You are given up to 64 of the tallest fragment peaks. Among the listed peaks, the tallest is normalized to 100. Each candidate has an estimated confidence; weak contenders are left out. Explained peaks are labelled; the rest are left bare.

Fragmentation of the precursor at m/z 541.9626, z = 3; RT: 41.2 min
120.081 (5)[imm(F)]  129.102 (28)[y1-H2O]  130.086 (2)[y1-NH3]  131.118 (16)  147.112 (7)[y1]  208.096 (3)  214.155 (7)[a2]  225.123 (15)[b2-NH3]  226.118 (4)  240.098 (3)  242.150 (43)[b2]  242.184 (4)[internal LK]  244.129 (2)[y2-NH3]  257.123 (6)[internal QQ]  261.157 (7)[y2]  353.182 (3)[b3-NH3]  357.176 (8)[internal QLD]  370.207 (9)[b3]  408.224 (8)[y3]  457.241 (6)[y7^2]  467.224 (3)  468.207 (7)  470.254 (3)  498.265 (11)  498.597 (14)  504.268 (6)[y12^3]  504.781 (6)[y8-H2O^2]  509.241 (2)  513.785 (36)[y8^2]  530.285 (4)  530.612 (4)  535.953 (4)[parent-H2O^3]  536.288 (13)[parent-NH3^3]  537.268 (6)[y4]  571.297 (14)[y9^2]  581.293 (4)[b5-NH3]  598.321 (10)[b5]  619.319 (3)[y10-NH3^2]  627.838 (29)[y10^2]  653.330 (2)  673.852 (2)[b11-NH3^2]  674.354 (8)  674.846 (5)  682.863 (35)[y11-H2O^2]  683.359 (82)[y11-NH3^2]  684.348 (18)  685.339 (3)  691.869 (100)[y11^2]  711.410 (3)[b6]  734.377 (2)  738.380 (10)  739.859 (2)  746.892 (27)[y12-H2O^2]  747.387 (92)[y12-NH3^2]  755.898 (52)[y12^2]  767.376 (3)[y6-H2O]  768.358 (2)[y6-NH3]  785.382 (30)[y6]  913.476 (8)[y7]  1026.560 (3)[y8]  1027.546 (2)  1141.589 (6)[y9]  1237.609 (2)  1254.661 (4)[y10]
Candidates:
1. IQQLDLKTFEFNK (confidence 99%)
PTMs: none; Calculated mass: 1622.8668 Da; Mass error: -0.5 ppm; Intensity explained: 85%; Measured neutral mass: 1622.866 Da

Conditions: Ions fragmented via HCD. Material: synthetic peptides.